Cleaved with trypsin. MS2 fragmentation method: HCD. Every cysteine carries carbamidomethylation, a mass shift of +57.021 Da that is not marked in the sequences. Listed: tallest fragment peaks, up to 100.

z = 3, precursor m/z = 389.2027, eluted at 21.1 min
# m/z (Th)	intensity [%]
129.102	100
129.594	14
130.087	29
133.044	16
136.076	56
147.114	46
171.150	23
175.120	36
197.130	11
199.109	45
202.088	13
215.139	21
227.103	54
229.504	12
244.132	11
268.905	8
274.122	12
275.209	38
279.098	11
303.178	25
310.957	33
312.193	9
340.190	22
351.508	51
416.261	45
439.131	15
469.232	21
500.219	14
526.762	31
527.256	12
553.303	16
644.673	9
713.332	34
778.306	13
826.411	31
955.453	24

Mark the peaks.
147.11 = y1 +K; 275.21 = y2 +K; 553.30 = y4 +YD; 713.33 = y5 +C; 826.41 = y6 +I; 955.45 = y7 +E; 526.76 = y8 2+ +P; 351.51 = y8 3+; 340.19 = b3 +LPE; 129.10 = y1-H2O; 130.09 = y1-NH3; 129.59 = y2-NH3 2+; 469.23 = y7-H2O 2+; 312.19 = a3; 439.13 = int(CYD); 500.22 = int(PEIC); 133.04 = immonium C(cam); 136.08 = immonium Y

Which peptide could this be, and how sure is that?
LPEICYDKK - high, 99%